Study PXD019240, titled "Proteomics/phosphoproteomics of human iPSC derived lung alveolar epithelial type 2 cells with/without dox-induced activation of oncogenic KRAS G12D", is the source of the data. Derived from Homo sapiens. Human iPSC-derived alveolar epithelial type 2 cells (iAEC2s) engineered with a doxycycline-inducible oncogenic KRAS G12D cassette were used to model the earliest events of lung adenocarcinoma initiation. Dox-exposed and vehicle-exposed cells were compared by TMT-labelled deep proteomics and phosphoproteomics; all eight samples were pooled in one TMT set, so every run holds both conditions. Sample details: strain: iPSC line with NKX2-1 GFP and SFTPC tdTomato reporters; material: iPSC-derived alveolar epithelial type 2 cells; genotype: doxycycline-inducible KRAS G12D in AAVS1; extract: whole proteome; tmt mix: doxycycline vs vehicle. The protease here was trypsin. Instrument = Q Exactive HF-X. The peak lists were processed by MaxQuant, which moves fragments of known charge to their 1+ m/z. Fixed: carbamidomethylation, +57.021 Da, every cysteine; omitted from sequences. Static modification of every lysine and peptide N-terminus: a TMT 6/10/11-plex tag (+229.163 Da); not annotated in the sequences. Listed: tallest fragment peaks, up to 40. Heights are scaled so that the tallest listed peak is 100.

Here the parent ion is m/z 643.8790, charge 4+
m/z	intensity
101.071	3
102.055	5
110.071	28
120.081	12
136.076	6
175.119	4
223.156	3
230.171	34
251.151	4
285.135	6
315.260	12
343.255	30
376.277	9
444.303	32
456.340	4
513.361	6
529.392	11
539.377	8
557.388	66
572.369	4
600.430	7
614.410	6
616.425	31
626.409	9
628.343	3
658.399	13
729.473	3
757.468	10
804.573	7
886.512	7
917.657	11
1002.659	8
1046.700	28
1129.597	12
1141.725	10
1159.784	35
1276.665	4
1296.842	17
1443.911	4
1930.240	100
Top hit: LLDSVEQDFHLEIAKK
Estimated probability: 0.99
Alternative assignments: none
Mods: only the fixed ones | Elemental formula: C109[13C]12H197N24[15N]3O33 | Calculated monoisotopic mass: 2571.4881 Da | Precursor mass error: -0.5 ppm | From protein: Twinfilin-2 (TWF2, Q6IBS0) | Residues whose order the peaks leave open: D3-S4, Q7-D8, A14-K15
Fragment matches: y6 1159.784 | tag ion 230.171 | b1 343.255 | immonium H 110.071 | y5 1046.700 | y7 1296.842 | b4 658.399 | a1 315.260 | immonium F 120.081 | b8 1129.597 | y4 917.657 | b5 757.468 | y1 376.277 | b6 886.512 | y3 804.573 | immonium E 102.055 | y8 1443.911 | b9 1276.665 | b2 456.340 | immonium Q 101.071 | a5 729.473